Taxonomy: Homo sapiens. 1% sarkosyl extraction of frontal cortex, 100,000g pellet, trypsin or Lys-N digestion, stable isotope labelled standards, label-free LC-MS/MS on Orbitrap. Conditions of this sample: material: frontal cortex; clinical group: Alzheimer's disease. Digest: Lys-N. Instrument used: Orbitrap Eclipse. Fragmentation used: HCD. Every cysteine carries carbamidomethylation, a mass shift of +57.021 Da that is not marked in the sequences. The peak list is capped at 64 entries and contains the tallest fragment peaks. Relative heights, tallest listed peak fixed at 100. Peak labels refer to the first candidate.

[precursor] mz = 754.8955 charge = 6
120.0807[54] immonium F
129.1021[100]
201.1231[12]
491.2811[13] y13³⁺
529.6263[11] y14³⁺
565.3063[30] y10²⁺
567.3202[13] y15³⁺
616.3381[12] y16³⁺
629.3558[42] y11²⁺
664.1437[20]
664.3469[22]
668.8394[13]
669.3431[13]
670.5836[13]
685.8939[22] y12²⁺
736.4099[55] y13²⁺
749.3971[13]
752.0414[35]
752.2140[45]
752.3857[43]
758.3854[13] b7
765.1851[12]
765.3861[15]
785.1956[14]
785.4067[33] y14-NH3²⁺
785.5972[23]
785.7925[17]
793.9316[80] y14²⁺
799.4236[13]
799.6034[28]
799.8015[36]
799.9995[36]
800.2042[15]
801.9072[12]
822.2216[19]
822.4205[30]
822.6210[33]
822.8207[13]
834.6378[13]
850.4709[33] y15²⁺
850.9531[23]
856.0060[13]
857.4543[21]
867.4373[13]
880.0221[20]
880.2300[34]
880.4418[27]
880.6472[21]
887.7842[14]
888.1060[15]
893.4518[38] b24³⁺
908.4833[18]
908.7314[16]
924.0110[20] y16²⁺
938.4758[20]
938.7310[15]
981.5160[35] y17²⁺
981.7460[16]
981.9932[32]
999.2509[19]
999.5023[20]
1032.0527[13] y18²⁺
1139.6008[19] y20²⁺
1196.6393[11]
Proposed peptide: KDLAGCIHGLSNVKLNEHFLNTTDFLDTIKSNLDRALGRQ (fairly confident)
PTMs: only the fixed ones
Chemical formula: C196H319N59O62S
Calculated monoisotopic mass: 4523.3343 Da
Error: -1.1 ppm
Share of listed intensity explained: 34%
Protein's organism: Homo sapiens